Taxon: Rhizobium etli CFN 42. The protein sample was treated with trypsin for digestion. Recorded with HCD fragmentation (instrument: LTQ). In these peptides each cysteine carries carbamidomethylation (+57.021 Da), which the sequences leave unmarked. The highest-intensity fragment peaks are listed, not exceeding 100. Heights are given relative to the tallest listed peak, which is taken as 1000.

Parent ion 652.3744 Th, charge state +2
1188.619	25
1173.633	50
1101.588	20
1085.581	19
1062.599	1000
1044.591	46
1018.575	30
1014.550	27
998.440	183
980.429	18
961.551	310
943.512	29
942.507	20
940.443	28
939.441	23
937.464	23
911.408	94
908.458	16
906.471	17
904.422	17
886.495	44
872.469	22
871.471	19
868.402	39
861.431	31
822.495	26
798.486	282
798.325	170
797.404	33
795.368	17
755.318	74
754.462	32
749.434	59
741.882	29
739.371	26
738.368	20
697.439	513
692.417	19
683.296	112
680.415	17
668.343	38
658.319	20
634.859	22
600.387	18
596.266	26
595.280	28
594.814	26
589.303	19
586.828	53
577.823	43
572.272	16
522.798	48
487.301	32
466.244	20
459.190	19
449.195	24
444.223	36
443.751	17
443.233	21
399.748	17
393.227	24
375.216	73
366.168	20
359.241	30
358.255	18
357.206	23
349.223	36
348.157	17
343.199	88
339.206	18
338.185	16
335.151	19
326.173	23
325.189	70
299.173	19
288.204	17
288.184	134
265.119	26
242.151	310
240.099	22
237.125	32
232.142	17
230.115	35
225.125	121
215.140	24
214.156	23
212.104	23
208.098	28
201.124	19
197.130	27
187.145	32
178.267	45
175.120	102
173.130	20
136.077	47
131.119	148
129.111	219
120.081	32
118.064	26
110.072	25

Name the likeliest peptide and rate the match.
LQTYTPLQALR
Posterior probability: 99%
Competing matches: n/a

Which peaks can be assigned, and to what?
175.120 → y1 +R
288.204 → y2 +L
359.241 → y3 +A
487.301 → y4 +Q
600.387 → y5 +L
697.439 → y6 +P
349.223 → y6 2+
798.486 → y7 +T
399.748 → y7 2+
961.551 → y8 +Y
1062.599 → y9 +T
242.151 → b2 +LQ
343.199 → b3 +T
680.415 → y6-NH3
1044.591 → y9-H2O
522.798 → y9-H2O 2+
1173.633 → y10-NH3
586.828 → y10-H2O 2+
225.125 → b2-NH3
325.189 → b3-H2O
326.173 → b3-NH3
589.303 → b5-H2O
214.156 → a2
212.104 → internal QT-H2O
230.115 → internal QT
237.125 → internal TY-CO
265.119 → internal TY
339.206 → internal PLQ
348.157 → internal TYT-H2O
366.168 → internal TYT
136.077 → imm(Y)
Likely interfering peptide: LTQQFFSSQHGIQLYR (3+, m/z 651.67): b2 215.140, y2 338.185, y5 692.417, y6 749.434, y7 886.495, y8 1014.550, y9 1101.588, y10 1188.619